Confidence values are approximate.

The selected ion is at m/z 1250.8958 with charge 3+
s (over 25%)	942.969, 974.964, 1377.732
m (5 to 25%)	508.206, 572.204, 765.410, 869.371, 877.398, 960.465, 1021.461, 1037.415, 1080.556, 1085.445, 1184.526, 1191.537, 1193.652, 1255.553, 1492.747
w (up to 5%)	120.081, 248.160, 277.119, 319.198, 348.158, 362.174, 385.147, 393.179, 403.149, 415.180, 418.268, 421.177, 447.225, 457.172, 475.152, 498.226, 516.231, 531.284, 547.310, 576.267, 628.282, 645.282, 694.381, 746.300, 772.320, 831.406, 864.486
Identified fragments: 248.160 is y2 | 319.198 is y3 | 418.268 is y4 | 547.310 is y5 | 694.381 is y6 | 765.410 is y7 | 864.486 is y8 | 1080.556 is y10 | 1193.652 is y11 | 1377.732 is y13 | 1492.747 is y14 | 974.964 is y18++ | 362.174 is b3 | 877.398 is b8 | 1037.415 is b9 | 942.969 is y18-CH4SO++ | 746.300 is b7-H2O | 277.119 is FE internal | 348.158 is AFE internal | 403.149 is TGDE internal | 447.225 is EVAF internal | 475.152 is PM[Oxidation]DD internal | 572.204 is PPM[Oxidation]DD internal | 120.081 is F immonium
Peptide call: DVFTGDELC[Carbamidomethyl]SDSYAELPPM[Oxidation]DDPSLSEVAFEVATK
Confidence in the match: 0.90
Other possibilities: none in contention
Formula: C162H244N36O62S2
Explained intensity: 78%
Bonds covered: 15 of 33
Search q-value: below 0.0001
Observed mass: 3749.666 Da
Order not shown by the fragments: D1-F3, T4-L8, S10-L16, P17-D20, P22-S23, S25-E26, T33-K34

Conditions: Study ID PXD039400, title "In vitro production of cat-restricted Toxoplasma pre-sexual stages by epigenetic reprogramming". The study covers Homo sapiens and Toxoplasma gondii RH. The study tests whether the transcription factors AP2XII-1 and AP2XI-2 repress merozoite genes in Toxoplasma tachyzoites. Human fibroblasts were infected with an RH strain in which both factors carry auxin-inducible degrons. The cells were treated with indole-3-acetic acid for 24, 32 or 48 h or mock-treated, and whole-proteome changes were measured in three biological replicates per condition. Conditions of this sample: strain: RH AP2XII-1 mAID / AP2XI-2 mAID; material: infected human foreskin fibroblast cells; genotype: AP2XII-1 and AP2XI-2 conditional double knockdown (auxin-inducible degron); treatment: indole-3-acetic acid (AP2 depletion); time: 48 h; medium: DMEM with 10% fetal bovine serum. Protease: trypsin. Spectrometer: Q Exactive HF.